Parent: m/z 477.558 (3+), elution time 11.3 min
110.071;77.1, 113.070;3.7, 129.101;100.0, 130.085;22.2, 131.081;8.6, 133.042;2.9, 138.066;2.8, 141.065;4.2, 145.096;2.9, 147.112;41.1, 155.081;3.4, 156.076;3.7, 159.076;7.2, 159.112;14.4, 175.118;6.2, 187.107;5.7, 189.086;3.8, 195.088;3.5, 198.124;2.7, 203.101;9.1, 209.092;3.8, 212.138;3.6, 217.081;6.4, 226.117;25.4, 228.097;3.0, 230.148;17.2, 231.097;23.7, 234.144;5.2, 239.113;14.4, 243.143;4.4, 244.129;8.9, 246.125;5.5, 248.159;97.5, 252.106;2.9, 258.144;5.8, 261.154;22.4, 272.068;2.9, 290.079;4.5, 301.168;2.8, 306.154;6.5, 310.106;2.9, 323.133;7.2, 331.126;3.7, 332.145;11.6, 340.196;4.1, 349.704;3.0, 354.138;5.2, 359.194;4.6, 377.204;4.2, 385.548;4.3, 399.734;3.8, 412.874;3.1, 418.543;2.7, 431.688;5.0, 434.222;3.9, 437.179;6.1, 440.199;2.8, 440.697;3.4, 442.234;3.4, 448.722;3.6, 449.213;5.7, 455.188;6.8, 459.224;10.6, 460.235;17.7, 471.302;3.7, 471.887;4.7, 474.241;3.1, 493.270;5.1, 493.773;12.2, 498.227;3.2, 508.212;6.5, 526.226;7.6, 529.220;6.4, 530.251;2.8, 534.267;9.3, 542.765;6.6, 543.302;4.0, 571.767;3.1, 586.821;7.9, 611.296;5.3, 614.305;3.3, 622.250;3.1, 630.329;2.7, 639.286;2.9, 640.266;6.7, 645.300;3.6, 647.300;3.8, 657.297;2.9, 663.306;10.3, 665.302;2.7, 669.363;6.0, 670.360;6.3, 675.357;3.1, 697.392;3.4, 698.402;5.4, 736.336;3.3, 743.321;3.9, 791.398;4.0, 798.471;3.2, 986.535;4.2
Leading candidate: HTDTANKEC[Carbamidomethyl]INK
Confidence: 0.99
Monoisotopic mass: 1429.6620 Da
Matched intensity: 44%
Cleavages seen: 11 of 11
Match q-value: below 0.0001
Protein: Zinc finger C3H1 domain-containing protein (ZFC3H1, O60293)
Location: 1060-1071
Taxon: Homo sapiens
Neutral mass: 1429.652 Da
Residues whose order the peaks leave open: none
Peak annotations: y1-H2O = 129.10, immonium H = 110.07, y1 = 147.11, y2 = 261.15, y1-NH3 = 130.09, b2 = 239.11, y5 = 663.31, y4 = 534.27, y2-NH3 = 244.13, y2^2+ = 131.08, b5 = 526.23, b4 = 455.19, b6 = 640.27, b5-H2O = 508.21, b9^2+ = 529.22, b4-H2O = 437.18, b3 = 354.14, parent-NH3^3+ = 471.89, y2-H2O = 243.14, y6 = 791.40, y11^2+ = 647.30, y5-H2O = 645.30, b8-NH3^2+ = 440.70, a5 = 498.23, b6-H2O = 622.25, b4^2+ = 228.10, immonium C(cam) = 133.04, b8-H2O^2+ = 440.20

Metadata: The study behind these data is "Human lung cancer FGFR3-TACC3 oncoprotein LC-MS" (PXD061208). The sample material stems from Homo sapiens. The protease used was trypsin. Fragment spectra were generated by HCD and measured on Orbitrap Exploris 480.